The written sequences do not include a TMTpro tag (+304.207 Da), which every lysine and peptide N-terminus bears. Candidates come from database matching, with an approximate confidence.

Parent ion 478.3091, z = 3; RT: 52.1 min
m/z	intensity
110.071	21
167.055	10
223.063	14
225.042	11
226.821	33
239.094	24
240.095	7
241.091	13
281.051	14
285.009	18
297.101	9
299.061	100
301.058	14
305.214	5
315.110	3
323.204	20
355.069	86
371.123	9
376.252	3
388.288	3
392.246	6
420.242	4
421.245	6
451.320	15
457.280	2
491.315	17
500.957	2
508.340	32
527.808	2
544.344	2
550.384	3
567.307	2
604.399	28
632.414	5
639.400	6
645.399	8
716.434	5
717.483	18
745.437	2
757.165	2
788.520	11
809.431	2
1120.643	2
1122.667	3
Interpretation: SVLLAHGK
Confidence in the match: 99%
Molecular formula: C53[13C]14H115N13[15N]4O16
Calculated mass: 1431.9059 Da
Mass error: -0.3 ppm
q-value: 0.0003
Species: Bdellovibrio bacteriovorus
Residues the ladder does not order: none
Peak labels:
- imm(H), 110.071
- whole tag, 305.214
- y3 2+, 323.204
- b1, 392.246
- y1, 451.320
- b2, 491.315
- y2, 508.340
- b3, 604.399
- y3, 645.399
- y4, 716.434
- b4, 717.483
- b5, 788.520

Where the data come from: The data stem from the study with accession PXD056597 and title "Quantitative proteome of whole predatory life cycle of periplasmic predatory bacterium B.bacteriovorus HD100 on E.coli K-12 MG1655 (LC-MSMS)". Taxon: Bdellovibrio bacteriovorus HD100. Sample details: strain: HD100 and K-12 MG1655; material: cell pellet; genotype: wild type; medium: Ca/HEPES buffer. Proteins were subjected to digestion with trypsin. Spectrometer: Orbitrap Fusion Lumos.